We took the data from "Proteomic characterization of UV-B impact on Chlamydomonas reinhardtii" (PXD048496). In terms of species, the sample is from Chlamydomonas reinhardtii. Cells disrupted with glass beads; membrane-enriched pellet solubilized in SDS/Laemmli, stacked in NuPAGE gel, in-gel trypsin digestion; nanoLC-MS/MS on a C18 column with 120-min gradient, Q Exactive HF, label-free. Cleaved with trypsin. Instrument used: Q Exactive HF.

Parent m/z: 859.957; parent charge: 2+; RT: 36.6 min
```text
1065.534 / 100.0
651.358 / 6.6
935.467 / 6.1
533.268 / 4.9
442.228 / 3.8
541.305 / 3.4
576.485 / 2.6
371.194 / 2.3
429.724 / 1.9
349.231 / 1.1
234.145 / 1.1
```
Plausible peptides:
#1 AIADALVPPQPAEAEAR [60%]
#2 anything else [40%]
Precursor neutral mass: 1717.899 Da
Assigned peaks: 371.194 is b4, 442.228 is b5, 533.268 is y10++, 1065.534 is y10